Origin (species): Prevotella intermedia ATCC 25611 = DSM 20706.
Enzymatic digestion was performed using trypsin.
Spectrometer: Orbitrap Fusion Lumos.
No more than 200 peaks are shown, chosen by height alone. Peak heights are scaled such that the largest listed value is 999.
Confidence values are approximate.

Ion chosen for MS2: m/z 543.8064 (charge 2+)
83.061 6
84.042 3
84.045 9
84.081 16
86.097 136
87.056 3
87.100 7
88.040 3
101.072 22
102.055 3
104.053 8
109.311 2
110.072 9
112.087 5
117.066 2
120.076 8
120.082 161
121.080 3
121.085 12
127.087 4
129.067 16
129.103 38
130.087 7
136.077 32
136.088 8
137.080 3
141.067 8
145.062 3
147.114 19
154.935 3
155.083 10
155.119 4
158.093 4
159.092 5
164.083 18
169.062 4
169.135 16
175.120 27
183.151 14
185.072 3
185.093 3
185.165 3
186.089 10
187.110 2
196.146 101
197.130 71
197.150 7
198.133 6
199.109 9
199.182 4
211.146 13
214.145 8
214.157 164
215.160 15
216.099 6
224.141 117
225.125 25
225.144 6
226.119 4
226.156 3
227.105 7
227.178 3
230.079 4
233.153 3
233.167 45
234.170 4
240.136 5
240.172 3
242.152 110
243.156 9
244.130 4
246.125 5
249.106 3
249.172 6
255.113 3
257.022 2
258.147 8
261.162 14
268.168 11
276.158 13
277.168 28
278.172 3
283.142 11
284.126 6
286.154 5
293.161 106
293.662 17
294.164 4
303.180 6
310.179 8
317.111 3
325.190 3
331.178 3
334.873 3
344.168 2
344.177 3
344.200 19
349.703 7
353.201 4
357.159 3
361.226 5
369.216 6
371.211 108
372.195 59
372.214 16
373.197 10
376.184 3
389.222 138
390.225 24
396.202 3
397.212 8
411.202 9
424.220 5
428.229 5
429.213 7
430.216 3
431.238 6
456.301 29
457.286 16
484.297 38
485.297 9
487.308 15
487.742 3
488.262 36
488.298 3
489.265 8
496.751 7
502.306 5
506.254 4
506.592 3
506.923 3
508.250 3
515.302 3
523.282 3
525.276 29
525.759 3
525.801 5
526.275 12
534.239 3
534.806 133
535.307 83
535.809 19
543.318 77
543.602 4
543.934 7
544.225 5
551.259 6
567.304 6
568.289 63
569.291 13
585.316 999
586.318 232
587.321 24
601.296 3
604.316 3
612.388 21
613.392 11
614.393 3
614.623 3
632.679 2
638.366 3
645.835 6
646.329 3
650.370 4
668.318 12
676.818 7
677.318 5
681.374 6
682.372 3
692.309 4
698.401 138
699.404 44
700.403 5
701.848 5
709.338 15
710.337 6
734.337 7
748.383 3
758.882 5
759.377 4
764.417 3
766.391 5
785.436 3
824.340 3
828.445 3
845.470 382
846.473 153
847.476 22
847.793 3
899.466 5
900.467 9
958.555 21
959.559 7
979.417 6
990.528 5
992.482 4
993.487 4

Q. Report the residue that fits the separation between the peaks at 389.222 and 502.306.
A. The peaks are 113.084 apart, matching leucine or isoleucine (L/I) with residue mass 113.084.

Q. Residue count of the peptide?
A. The peptide is 9 residues long.

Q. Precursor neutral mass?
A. The expression (m/z − 1.00728) × 2 evaluates to 1085.598 Da.

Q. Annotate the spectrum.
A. 175.120: y1, 303.180: y2, 431.238: y3, 488.262: y4, 585.316: y5, 293.161: y5++, 698.401: y6, 349.703: y6++, 845.470: y7, 958.555: y8, 242.152: b2, 389.222: b3, 502.306: b4, 158.093: y1-NH3, 286.154: y2-NH3, 568.289: y5-NH3, 681.374: y6-NH3, 828.445: y7-NH3, 224.141: b2-H2O, 225.125: b2-NH3, 371.211: b3-H2O, 372.195: b3-NH3, 484.297: b4-H2O, 638.366: b6-H2O, 101.072: a1, 214.157: a2, 361.226: a3, 534.806: precursor-H2O++, 127.087: int PG-CO, 155.083: int PG, 183.151: int IP-CO, 186.089: int GQ, 211.146: int IP, 233.167: int LF-CO, 261.162: int LF, 268.168: int IPG, 283.142: int PGQ, 411.202: int PGQQ, 84.045: Imm-Q-NH3, 86.097: Imm-L/I, 112.087: Imm-R-NH3, 120.082: Imm-F, 87.100: Imm-L/I iso1, 121.085: Imm-F iso1, 215.160: a2 iso1, 225.144: b2-H2O iso1, 234.170: int LF-CO iso1, 243.156: b2 iso1, 293.662: y5++ iso1, 294.164: y5++ iso2, 372.214: b3-H2O iso1, 373.197: b3-NH3 iso1, 390.225: b3 iso1, 485.297: b4-H2O iso1, 489.265: y4 iso1, 535.307: precursor-H2O++ iso1, 535.809: precursor-H2O++ iso2, 569.291: y5-NH3 iso1, 586.318: y5 iso1, 587.321: y5 iso2, 682.372: y6-NH3 iso1, 699.404: y6 iso1, 700.403: y6 iso2, 846.473: y7 iso1, 847.476: y7 iso2, 959.559: y8 iso1

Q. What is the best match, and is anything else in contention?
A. QLFIPGQQR (prob. 99%)

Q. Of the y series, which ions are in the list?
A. y1, y2, y3, y4, y5, y6, y7 and y8.